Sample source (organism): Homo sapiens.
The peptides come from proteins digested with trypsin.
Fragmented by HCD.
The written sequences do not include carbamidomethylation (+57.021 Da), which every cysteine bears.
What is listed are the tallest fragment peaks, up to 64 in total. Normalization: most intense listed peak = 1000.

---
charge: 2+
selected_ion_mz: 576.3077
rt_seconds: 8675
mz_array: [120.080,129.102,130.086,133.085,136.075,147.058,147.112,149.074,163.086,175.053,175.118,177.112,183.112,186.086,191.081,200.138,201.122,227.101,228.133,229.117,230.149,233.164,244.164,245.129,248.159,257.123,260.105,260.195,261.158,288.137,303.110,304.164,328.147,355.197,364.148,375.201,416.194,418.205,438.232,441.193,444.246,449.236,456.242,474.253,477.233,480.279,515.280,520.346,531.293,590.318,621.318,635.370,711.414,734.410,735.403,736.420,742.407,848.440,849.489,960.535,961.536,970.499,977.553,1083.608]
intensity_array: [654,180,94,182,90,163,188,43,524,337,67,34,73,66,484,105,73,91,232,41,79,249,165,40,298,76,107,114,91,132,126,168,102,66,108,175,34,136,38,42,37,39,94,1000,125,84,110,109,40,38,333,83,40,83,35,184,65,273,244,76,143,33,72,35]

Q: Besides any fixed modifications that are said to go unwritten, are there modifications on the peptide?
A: Yes, specifically carbamylation on the N-terminus.

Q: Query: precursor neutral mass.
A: (m/z − 1.00728) × 2 = 1150.601 Da.

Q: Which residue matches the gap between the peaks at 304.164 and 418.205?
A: Observed 114.041, residue mass 114.043, matched to asparagine (N).

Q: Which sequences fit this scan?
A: (+43.01)-FINLFPETK
Probability correct: 0.99
Lower-ranked matches: n/a

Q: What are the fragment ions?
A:
* 474.253 = y4
* 120.080 = immonium F
* 163.086 = a1
* 191.081 = b1
* 621.318 = y5
* 248.159 = y2
* 848.440 = y7
* 233.164 = internal LF-CO
* 228.133 = internal IN
* 147.112 = y1
* 129.102 = y1-H2O
* 375.201 = internal NLF
* 304.164 = b2
* 961.536 = y8
* 418.205 = b3
* 200.138 = internal IN-CO
* 328.147 = internal PET
* 130.086 = y1-NH3
* 456.242 = y4-H2O
* 227.101 = internal PE
* 261.158 = internal LF
* 734.410 = y6
* 230.149 = y2-H2O
* 229.117 = y4-NH3++
* 531.293 = b4
* 245.129 = internal FP

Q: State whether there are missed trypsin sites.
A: Missed cleavages: none.

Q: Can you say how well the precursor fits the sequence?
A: By calculation the m/z is 576.3084, which means an error of -1.2 ppm.